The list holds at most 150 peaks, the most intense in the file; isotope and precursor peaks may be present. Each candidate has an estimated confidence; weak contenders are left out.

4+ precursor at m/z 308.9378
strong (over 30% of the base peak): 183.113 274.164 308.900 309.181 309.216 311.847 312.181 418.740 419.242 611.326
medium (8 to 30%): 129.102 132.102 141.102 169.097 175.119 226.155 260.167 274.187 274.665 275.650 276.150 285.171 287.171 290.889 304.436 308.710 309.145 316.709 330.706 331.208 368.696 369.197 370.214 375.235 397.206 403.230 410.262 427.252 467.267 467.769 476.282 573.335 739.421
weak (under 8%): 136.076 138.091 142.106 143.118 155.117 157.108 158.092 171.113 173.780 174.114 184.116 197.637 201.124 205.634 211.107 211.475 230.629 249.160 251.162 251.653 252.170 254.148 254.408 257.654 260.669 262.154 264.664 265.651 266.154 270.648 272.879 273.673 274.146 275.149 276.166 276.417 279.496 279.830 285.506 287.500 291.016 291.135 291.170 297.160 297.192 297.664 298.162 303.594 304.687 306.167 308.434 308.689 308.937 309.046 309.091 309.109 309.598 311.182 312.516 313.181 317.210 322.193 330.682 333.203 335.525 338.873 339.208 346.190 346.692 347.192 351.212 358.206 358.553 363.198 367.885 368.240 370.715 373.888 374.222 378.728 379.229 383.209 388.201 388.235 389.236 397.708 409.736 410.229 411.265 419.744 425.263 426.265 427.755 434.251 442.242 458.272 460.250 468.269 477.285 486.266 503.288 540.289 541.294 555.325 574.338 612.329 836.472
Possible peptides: {"RPRHLPTRSL": "very high"}
PTMs: none | Elemental formula: C53H93N21O13 | Calculated monoisotopic mass: 1231.7262 Da | Matched intensity: 24% | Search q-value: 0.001 | Source protein: 18S rRNA aminocarboxypropyltransferase (TSR3, Q9UJK0) | Taxon: Homo sapiens
Marked peaks: [(132.102, "y1"), (183.113, "b4 3+"), (201.124, "y2-H2O"), (205.634, "b3 2+"), (265.651, "b4-NH3 2+"), (266.154, "b4-NH3 2+ isotope"), (274.164, "b4 2+"), (274.665, "b4 2+ isotope"), (287.171, "y5 2+"), (304.436, "p-H2O 4+"), (304.687, "p-H2O 4+ isotope"), (308.937, "p 4+"), (322.193, "b5-NH3 2+"), (330.706, "b5 2+"), (331.208, "b5 2+ isotope"), (338.873, "b8 3+"), (339.208, "b8 3+ isotope"), (358.206, "y3-NH3"), (367.885, "b9 3+"), (375.235, "y3"), (410.262, "b3"), (411.265, "b3 isotope"), (442.242, "int PTRS"), (458.272, "y4-H2O"), (476.282, "y4"), (477.285, "y4 isotope"), (555.325, "y5-H2O"), (573.335, "y5"), (574.338, "y5 isotope")]
Probably co-isolated: EVAPPKAHEVR, charge 4, m/z 308.92; its peaks: y1 175.119, y2 274.187, b4 397.206, y3 403.230, y4 540.289, y5 611.326, y6 739.421, y7 836.472

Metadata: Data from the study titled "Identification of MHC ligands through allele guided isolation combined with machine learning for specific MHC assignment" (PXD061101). The biological material was derived from Homo sapiens. The experiment did not involve protease digestion of the sample. Fragmentation by HCD; spectra measured on Q Exactive.